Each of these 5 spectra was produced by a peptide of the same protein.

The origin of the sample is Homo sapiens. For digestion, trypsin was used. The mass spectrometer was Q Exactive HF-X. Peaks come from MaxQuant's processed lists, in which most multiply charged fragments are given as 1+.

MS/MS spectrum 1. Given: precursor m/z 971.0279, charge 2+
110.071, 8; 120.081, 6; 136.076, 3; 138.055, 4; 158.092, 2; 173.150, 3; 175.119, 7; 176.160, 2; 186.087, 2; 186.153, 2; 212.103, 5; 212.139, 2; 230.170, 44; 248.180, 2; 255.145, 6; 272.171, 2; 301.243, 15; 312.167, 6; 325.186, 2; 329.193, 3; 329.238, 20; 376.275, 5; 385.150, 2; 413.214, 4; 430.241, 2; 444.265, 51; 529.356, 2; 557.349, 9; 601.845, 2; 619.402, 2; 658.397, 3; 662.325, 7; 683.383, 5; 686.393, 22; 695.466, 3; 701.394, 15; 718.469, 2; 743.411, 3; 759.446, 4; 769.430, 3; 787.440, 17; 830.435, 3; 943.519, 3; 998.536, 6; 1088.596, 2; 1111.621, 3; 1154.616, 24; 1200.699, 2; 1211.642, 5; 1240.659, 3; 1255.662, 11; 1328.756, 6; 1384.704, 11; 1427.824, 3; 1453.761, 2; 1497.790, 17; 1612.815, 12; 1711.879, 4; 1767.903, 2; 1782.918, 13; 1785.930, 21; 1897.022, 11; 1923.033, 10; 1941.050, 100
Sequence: [TMT6plex]-VDIETPNLEGTLTGPR (prob. 0.99)
Peak assignments: {"158.092": "y1-NH3", "175.119": "y1", "212.103": "int(PN)", "230.170": "cleaved tag", "255.145": "y2-NH3", "272.171": "y2", "301.243": "a1", "312.167": "y3-NH3", "325.186": "int(PNL)", "329.193": "y3", "329.238": "b1", "413.214": "y4-NH3", "430.241": "y4", "444.265": "b2", "529.356": "a3", "557.349": "b3", "658.397": "a4", "683.383": "y7-H2O", "686.393": "b4", "701.394": "y7", "759.446": "a5", "769.430": "b5-H2O", "787.440": "b5", "830.435": "y8", "943.519": "y9", "998.536": "b7", "1111.621": "b8", "1154.616": "y11", "1240.659": "b9", "1255.662": "y12", "1384.704": "y13", "1497.790": "y14", "1612.815": "y15", "1941.050": "prec"}

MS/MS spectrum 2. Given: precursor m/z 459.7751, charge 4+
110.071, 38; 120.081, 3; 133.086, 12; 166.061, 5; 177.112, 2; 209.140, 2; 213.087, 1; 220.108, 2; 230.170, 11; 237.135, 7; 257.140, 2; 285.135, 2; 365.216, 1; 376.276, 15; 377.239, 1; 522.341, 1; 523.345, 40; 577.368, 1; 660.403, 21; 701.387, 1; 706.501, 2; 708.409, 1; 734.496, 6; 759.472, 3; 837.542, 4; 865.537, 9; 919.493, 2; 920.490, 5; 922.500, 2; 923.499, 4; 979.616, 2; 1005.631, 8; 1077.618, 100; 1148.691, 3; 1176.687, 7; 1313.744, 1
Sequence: [TMT6plex]-FK[TMT6plex]MPDVHFK[TMT6plex] (prob. 0.99)
Peak assignments: {"110.071": "immonium H", "120.081": "immonium F", "209.140": "int(VH-CO)", "213.087": "int(PD)", "230.170": "cleaved tag", "237.135": "int(VH)", "257.140": "int(HF-CO)", "285.135": "int(HF)", "376.276": "y1", "377.239": "b1", "523.345": "y2", "660.403": "y3", "701.387": "int(K[TMT6plex]MPD)", "706.501": "a2", "734.496": "b2", "759.472": "y4", "837.542": "a3", "865.537": "b3", "1077.618": "b5", "1148.691": "a6", "1176.687": "b6", "1313.744": "b7"}

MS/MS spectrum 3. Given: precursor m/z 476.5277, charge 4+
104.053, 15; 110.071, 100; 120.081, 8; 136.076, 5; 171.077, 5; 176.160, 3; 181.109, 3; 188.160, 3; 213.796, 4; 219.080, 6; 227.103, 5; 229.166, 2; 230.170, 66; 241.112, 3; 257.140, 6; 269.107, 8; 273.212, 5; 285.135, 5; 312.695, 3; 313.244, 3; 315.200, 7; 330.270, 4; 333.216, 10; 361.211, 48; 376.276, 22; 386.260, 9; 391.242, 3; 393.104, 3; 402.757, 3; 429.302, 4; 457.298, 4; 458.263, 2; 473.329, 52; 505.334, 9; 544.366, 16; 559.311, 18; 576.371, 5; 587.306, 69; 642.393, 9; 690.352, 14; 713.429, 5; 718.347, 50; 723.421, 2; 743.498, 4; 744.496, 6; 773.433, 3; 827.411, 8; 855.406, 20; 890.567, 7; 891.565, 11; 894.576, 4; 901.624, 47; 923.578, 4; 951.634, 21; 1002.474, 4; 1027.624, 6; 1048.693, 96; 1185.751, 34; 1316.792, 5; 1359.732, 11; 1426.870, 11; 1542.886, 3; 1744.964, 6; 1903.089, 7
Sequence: [TMT6plex]-MPEMHFK[TMT6plex]APK[TMT6plex] (prob. 0.99)
Peak assignments: {"104.053": "immonium M", "110.071": "immonium H", "120.081": "immonium F", "227.103": "int(PE)", "230.170": "cleaved tag", "241.112": "int(MH-CO)", "257.140": "int(HF-CO)", "269.107": "int(MH)", "285.135": "int(HF)", "333.216": "a1", "361.211": "b1", "376.276": "y1", "429.302": "int(K[TMT6plex]A)", "458.263": "b2", "473.329": "y2", "505.334": "int(FK[TMT6plex])", "544.366": "y3", "559.311": "a3", "576.371": "int(FK[TMT6plex]A)", "587.306": "b3", "642.393": "int(HFK[TMT6plex])", "690.352": "a4", "713.429": "int(HFK[TMT6plex]A)", "718.347": "b4", "723.421": "y8^2+", "773.433": "int(MHFK[TMT6plex])", "827.411": "a5", "855.406": "b5", "901.624": "y4", "1002.474": "b6", "1048.693": "y5", "1185.751": "y6", "1316.792": "y7", "1359.732": "b7", "1542.886": "y9", "1903.089": "prec"}

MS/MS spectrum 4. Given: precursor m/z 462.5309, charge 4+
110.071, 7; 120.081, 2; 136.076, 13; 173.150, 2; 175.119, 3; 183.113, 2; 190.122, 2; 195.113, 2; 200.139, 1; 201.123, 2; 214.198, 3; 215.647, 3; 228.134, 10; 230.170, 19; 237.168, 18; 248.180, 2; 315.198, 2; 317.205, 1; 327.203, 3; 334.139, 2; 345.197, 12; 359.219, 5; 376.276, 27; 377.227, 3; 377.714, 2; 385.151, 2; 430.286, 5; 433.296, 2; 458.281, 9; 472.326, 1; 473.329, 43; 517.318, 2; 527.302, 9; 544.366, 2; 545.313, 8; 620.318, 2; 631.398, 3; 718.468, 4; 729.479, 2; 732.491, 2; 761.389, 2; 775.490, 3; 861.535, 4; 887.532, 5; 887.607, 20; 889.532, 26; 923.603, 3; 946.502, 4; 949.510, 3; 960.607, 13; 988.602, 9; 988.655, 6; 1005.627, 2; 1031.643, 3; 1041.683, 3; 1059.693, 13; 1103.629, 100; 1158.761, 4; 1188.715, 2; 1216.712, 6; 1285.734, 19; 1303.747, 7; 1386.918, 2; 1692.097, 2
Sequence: [TMT6plex]-MK[TMT6plex]GNVDISAPK[TMT6plex] (prob. 0.99)
Peak assignments: {"183.113": "int(IS-H2O)", "201.123": "int(IS)", "230.170": "cleaved tag", "237.168": "y2^2+", "376.276": "y1", "473.329": "y2", "544.366": "y3", "631.398": "y4", "718.468": "b2", "775.490": "b3", "861.535": "a4", "889.532": "b4", "960.607": "a5", "988.602": "b5", "1103.629": "b6", "1188.715": "a7", "1216.712": "b7", "1285.734": "b8-H2O", "1303.747": "b8"}

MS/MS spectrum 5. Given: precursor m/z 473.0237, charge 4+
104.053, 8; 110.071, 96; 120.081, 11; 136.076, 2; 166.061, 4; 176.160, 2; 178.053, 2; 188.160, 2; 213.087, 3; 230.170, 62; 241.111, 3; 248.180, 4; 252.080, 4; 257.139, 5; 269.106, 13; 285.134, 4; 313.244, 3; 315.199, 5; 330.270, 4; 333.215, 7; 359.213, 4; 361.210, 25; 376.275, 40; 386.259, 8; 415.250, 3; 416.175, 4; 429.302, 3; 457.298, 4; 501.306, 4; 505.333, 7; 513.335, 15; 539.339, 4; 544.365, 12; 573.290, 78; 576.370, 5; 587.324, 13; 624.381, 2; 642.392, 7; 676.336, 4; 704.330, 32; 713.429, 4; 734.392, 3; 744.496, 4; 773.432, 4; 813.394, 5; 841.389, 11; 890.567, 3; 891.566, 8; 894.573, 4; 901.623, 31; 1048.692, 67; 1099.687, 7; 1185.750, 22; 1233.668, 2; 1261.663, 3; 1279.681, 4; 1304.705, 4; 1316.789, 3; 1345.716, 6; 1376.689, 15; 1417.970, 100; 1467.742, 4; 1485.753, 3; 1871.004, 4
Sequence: [TMT6plex]-MPDMHFK[TMT6plex]APK[TMT6plex] (prob. 0.99)
Peak assignments: {"104.053": "immonium M", "110.071": "immonium H", "120.081": "immonium F", "213.087": "int(PD)", "230.170": "cleaved tag", "241.111": "int(MH-CO)", "257.139": "int(HF-CO)", "269.106": "int(MH)", "285.134": "int(HF)", "333.215": "a1", "361.210": "b1", "376.275": "y1", "416.175": "int(MHF)", "429.302": "int(K[TMT6plex]A)", "505.333": "int(FK[TMT6plex])", "544.365": "y3", "573.290": "b3", "576.370": "int(FK[TMT6plex]A)", "642.392": "int(HFK[TMT6plex])", "676.336": "a4", "704.330": "b4", "713.429": "int(HFK[TMT6plex]A)", "773.432": "int(MHFK[TMT6plex])", "813.394": "a5", "841.389": "b5", "901.623": "y4", "1048.692": "y5", "1185.750": "y6", "1316.789": "y7", "1345.716": "b7"}

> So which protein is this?
Neuroblast differentiation-associated protein AHNAK (AHNAK, Q09666).